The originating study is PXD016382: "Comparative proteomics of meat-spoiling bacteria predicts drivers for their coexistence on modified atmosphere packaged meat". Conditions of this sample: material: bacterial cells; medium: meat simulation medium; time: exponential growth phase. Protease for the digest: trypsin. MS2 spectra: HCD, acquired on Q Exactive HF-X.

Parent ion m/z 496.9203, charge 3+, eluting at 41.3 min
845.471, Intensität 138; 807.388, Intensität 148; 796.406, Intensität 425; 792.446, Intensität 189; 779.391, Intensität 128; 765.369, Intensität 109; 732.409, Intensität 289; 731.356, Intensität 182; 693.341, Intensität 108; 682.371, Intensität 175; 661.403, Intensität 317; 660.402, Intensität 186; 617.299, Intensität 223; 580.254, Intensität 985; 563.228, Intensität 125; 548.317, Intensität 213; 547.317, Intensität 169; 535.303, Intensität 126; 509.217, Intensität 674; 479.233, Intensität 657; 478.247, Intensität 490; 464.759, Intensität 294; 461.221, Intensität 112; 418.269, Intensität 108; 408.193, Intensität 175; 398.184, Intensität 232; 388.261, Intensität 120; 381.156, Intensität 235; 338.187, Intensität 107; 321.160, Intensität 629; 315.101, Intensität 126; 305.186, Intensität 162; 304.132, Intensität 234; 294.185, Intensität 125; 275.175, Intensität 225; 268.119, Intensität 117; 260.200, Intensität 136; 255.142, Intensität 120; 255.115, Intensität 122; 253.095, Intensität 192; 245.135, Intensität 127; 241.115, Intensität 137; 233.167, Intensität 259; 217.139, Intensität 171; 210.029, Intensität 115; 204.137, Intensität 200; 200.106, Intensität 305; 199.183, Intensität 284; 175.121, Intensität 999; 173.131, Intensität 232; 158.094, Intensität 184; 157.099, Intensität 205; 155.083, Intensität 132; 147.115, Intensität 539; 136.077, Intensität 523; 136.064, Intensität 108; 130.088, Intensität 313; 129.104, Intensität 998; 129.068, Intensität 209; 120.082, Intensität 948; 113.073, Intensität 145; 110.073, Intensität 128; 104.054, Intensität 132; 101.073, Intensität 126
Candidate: DHQQAINFM(ox)LQK [high]
Modified residues: oxidation on M9; Calculated monoisotopic mass: 1487.7191 Da; Error: +13.4 ppm; Bond coverage: 10 of 11; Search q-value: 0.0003; Neutral mass: 1487.739 Da
Peak annotations: 101.073 -> imm. Q; 104.054 -> imm. M; 110.073 -> imm. H; 120.082 -> imm. F; 129.104 -> y1-H2O; 130.088 -> y1-NH3; 147.115 -> y1; 253.095 -> b2; 255.115 -> b4 2+; 275.175 -> y2; 381.156 -> b3; 388.261 -> y3; 509.217 -> b4; 535.303 -> y4; 563.228 -> b5-NH3; 580.254 -> b5; 682.371 -> y5; 693.341 -> b6; 732.409 -> y6-CH4SO; 779.391 -> y6-NH3; 796.406 -> y6; 807.388 -> b7
Probably mixed in: AGAMIEITGK, 2+, precursor 495.78. Ions: 129.068 -> b2; 200.106 -> b3; 204.137 -> y2; 305.186 -> y3; 418.269 -> y4; 547.317 -> y5; 660.402 -> y6